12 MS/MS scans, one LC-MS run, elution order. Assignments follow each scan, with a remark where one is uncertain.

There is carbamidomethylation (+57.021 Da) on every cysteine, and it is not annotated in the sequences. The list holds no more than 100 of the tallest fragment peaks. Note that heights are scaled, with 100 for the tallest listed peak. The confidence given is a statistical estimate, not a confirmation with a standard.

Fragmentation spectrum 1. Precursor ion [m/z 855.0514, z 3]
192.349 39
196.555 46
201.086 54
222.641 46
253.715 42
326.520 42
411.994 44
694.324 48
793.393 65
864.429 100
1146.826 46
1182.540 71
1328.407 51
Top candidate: AEAEAEEPKEEEEEVAVTESTEK, 0.60 / another sequence or form, 0.40
Peak identities:
694.32: y6
793.39: y7
864.43: y8
201.09: b2

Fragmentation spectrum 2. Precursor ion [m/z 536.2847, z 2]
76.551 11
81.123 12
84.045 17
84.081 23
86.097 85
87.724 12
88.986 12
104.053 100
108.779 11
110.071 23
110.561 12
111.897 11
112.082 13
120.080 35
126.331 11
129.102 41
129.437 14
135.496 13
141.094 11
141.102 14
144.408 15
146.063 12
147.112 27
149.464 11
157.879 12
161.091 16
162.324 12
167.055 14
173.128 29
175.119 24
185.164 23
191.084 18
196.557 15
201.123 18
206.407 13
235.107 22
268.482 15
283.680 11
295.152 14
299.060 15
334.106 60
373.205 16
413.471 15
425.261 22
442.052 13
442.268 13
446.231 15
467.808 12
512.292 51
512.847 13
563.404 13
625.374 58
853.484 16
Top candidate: MSDLLSIHR, 0.99
Chemical formula: C45H78N14O14S
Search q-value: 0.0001
Source protein: Uncharacterized oxidoreductase YjmC-like (LOC115587339, A0A671UD72)
Taxon: Sparus aurata
Stretches of unproven order: M1-S2, I7-H8
Peak identities:
175.12: y1
425.26: y3
512.29: y4
625.37: y5
853.48: y7
334.11: b3
295.15: y2-NH3
191.08: a2
173.13: int(LS-CO)
201.12: int(LS)
86.10: immonium L/I
104.05: immonium M
110.07: immonium H

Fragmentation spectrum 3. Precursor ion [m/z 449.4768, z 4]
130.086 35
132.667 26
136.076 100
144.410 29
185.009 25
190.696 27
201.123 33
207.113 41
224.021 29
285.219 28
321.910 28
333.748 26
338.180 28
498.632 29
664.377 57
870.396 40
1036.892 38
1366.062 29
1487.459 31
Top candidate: TVHLMFVPDEEVGGHK, 0.60 / another sequence or form, 0.40
Peak identities:
870.40: y8
201.12: b2
338.18: b3
130.09: y1-NH3

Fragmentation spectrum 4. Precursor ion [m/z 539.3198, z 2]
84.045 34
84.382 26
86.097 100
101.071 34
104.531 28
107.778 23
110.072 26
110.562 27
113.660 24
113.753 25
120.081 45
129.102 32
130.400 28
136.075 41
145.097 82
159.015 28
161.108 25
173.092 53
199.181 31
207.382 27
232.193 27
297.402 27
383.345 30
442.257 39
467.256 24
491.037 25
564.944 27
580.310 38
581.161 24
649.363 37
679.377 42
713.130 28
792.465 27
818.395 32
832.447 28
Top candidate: TALLVTQGFK, 0.90
Chemical formula: C50H84N12O14
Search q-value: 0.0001
Source protein: 5-oxoprolinase, ATP-hydrolysing (OPLAH, A0A671WEW8)
Taxon: Sparus aurata
Stretches of unproven order: T1-A2, T6-K10
Peak identities:
580.31: y5
679.38: y6
792.47: y7
173.09: b2
129.10: y1-H2O
145.10: a2
84.05: immonium Q-NH3
86.10: immonium L/I
101.07: immonium Q
120.08: immonium F

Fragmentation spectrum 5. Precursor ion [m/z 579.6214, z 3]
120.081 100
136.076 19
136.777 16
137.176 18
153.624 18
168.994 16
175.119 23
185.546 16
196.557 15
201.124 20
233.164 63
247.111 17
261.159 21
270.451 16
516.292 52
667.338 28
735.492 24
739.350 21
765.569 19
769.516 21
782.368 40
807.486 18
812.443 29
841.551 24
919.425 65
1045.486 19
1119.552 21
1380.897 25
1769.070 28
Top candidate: LFVEESIHDEYISR, 0.90
Chemical formula: C78H117N19O26
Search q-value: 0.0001
Source protein: 10-formyltetrahydrofolate dehydrogenase (ALDH1L2, A0A671WGF7)
Taxon: Sparus aurata
Stretches of unproven order: L1-F2, V3-I7, E10-S13
Peak identities:
175.12: y1
667.34: y5
782.37: y6
919.43: y7
261.16: b2
233.16: a2
201.12: int(SI)
120.08: immonium F
136.08: immonium Y

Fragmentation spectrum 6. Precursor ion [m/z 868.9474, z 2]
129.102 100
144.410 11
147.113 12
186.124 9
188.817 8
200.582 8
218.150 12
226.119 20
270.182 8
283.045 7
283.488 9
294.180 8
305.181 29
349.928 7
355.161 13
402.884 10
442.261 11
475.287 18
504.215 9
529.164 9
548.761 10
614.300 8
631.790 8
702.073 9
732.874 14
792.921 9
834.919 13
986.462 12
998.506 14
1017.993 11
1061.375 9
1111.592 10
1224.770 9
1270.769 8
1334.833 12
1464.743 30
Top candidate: SGKPQELMDLYGISAK, 0.90
Chemical formula: C76H125N19O25S
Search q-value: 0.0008
Source protein: Transketolase (TKTL2, A0A671USA3)
Taxon: Sparus aurata
Stretches of unproven order: S1-K3, P4-D9, L10-Y11, G12-I13
Peak identities:
147.11: y1
218.15: y2
305.18: y3
475.29: y5
1464.74: y13
732.87: y13²⁺
986.46: b9
129.10: y1-H2O
355.16: int(PQE)

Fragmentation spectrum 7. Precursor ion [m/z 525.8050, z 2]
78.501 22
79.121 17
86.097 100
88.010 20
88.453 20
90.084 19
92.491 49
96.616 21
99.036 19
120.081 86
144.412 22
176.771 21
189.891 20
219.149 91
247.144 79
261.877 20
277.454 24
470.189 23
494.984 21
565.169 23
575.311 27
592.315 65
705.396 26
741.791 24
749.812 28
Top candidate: VFVIGVGMTK, 0.90
Chemical formula: C49H83N11O12S
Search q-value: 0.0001
Source protein: Sterol carrier protein 2 (SCP2, A0A671V0N2)
Taxon: Sparus aurata
Stretches of unproven order: V1-F2, G5-K10
Peak identities:
592.32: y6
705.40: y7
247.14: b2
219.15: a2
86.10: immonium L/I
120.08: immonium F

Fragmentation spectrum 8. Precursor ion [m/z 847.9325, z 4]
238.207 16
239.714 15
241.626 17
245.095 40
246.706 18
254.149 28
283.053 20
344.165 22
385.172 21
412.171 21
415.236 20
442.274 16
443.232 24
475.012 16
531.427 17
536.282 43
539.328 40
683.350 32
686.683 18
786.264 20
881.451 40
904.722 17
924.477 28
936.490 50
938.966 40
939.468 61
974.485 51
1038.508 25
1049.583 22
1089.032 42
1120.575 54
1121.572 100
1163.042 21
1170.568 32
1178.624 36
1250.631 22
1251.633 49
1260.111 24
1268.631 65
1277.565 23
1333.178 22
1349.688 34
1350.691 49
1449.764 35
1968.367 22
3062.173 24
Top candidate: TPEGINIKPVYTQADSAGRPDELPGVFPYTR, 0.90
Chemical formula: C152H234N40O48
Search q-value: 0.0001
Source protein: Methylmalonyl-CoA mutase, mitochondrial (MMUT, A0A671UGK9)
Taxon: Sparus aurata
Stretches of unproven order: T1-G4, I5-K8, P9-V10, S16-D21, P24-V26, P28-R31
Peak identities:
536.28: y4
683.35: y5
936.49: y8
1178.62: y10
881.45: y16²⁺
938.97: y17²⁺
974.49: y18²⁺
1038.51: y19²⁺
1089.03: y20²⁺
1268.63: y23²⁺
385.17: b4
1049.58: b10
1170.57: b22²⁺
1260.11: y23-NH3²⁺
254.15: int(PGV)
939.47: y17²⁺ iso1

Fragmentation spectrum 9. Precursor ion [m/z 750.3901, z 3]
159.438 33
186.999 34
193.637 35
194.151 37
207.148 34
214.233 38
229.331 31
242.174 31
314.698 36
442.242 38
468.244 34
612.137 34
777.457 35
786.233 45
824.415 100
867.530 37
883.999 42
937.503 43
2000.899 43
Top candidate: LTPLSSDPTEVTAIGAVESSFK, 0.60 / another sequence or form, 0.40
Peak identities:
468.24: y4
824.42: y8
937.50: y9

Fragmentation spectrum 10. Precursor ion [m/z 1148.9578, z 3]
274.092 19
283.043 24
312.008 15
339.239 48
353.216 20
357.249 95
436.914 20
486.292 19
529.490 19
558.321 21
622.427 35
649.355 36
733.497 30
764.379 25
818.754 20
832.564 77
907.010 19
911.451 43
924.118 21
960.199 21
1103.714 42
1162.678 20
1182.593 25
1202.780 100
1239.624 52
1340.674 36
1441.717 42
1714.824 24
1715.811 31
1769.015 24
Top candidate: VVTAPLKPLIAVPTTAGTGSETTGSAIFDYEPLK, 0.90
Chemical formula: C157H254N36O50
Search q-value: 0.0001
Source protein: Hydroxyacid-oxoacid transhydrogenase, mitochondrial (ADHFE1, A0A671TVC4)
Taxon: Sparus aurata
Stretches of unproven order: V1-A11, P13-T18, G19-E21, S25-I27, P32-K34
Peak identities:
357.25: y3
486.29: y4
649.36: y5
764.38: y6
911.45: y7
1182.59: y10
1239.62: y11
1340.67: y12
1441.72: y13
1714.82: y16
1103.71: b11
1202.78: b12
339.24: y3-H2O
353.22: b4-H2O

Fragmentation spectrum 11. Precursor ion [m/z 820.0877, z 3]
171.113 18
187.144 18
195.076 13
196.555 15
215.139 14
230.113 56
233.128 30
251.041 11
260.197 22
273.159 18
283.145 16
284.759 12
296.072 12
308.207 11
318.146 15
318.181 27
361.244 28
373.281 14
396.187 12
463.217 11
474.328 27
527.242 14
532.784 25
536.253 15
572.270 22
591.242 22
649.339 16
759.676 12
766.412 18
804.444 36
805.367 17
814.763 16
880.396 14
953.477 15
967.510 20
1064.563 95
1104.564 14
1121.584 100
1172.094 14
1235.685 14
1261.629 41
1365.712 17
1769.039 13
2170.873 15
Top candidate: VAFYTALTDAGNLGPYNTDITLK, 0.90
Chemical formula: C112H172N26O36
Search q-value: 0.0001
Stretches of unproven order: V1-A2, Y4-L7, T8-L13, N17-D19, L22-K23
Peak identities:
260.20: y2
361.24: y3
474.33: y4
804.44: y7
967.51: y8
1064.56: y9
532.78: y9²⁺
1121.58: y10
171.11: b2
318.18: b3
766.41: b7
1104.56: y10-NH3
187.14: int(LT-CO)
215.14: int(LT)
318.15: int(GPY)
591.24: int(PYNTD)

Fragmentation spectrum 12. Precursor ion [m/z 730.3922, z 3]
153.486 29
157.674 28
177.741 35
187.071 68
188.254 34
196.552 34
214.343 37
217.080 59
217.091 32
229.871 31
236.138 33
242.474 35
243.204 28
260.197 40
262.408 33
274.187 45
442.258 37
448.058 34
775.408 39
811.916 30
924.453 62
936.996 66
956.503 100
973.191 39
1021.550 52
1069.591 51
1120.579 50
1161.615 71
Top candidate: FGLSAERYPVLGEYYALLK, 0.90
Chemical formula: C105H157N23O28
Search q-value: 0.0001
Source protein: Glutathione S-transferase rho (LOC115578778, A0A671U177)
Taxon: Sparus aurata
Stretches of unproven order: G2-Y8, P9-V10, G12-L17, L18-K19
Peak identities:
260.20: y2
956.50: y8
1069.59: y9
1021.55: y18²⁺
924.45: b8
1120.58: b10

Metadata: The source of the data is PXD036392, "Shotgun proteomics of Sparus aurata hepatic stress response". organism=Sparus aurata. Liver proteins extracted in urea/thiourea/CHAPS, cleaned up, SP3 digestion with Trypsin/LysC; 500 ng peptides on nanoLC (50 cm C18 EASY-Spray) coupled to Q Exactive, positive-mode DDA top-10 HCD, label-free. Sample conditions: material: liver; trial: overcrowding; time: 54 days. Proteins were cut into peptides with trypsin. The instrument in this experiment was Q Exactive.